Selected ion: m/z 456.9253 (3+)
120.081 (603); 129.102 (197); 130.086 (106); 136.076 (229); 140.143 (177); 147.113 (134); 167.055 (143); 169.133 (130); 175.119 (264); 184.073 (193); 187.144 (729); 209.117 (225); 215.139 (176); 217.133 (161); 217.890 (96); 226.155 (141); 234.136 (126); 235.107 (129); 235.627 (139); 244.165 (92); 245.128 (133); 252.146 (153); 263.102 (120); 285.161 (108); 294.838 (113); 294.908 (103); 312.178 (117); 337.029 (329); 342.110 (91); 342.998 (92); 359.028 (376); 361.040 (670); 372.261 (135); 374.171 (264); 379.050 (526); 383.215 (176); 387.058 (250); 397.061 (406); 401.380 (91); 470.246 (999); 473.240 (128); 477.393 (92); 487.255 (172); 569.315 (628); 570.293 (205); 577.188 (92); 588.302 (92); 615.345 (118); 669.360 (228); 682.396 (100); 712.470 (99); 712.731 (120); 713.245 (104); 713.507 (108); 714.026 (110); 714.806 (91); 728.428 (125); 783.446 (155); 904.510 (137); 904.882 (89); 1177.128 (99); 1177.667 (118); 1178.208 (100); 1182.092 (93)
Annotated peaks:
120.081 Imm-F
169.133 a2+
175.119 y1+
235.627 y4++
285.161 y5++
312.178 y2+
374.171 internal PFE
383.215 y3+
470.246 y4+
473.240 b4+
487.255 internal PFEL
569.315 y5+
588.302 internal PFELT
669.360 b6-H2O+
682.396 y6+
783.446 y7+
Candidate peptides:
1. VPFELTIVSAHR (0.99)
Formula: C63H101N17O17 | Mass error: -1.5 ppm | Explained intensity: 33% | Bond coverage: 8 of 11 | Protein match: Phosphoribosylaminoimidazole carboxylase (A0A0F7SI68)

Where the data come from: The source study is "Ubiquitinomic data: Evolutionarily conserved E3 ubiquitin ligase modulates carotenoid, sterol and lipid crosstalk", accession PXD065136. Organism: Phaffia rhodozyma. The sample: strain: CBS 6938; material: cells; time: 12 h culture; extract: K-ε-GG ubiquitin remnant peptide enrichment. The protein sample was treated with trypsin for digestion. Instrument = Q Exactive HF-X; fragmentation = HCD.